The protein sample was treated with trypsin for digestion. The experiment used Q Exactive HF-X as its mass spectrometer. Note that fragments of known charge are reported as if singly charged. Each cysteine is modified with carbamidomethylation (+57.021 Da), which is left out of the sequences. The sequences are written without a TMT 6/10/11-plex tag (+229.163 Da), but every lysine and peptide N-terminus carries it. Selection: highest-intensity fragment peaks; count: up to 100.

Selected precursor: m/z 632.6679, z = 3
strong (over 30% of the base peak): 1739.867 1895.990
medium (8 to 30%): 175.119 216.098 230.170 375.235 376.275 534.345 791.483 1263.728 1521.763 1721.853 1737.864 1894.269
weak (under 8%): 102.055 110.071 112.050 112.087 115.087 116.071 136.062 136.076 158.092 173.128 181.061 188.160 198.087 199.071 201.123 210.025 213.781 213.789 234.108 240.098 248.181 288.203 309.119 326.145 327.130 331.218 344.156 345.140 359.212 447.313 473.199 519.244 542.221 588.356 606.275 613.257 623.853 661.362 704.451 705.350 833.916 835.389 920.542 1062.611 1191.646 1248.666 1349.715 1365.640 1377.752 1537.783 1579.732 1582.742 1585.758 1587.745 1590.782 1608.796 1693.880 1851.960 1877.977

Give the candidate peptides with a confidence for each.
1) ECSVEKGTGDSLR [99%]

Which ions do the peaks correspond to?
102.055 imm(E); 112.087 imm(R-NH3); 158.092 y1-NH3; 175.119 y1; 198.087 int GTG-H2O; 216.098 int GTG; 230.170 cleaved tag; 288.203 y2; 331.218 a1; 359.212 b1; 375.235 y3; 519.244 b2; 606.275 b3; 705.350 b4; 1062.611 y8; 1191.646 b6; 1248.666 b7; 1349.715 b8; 1377.752 y11; 1521.763 b10; 1537.783 y12; 1590.782 b11-H2O; 1608.796 b11; 1895.990 precursor

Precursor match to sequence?
The m/z calculates to 632.6681, so the error is -0.3 ppm.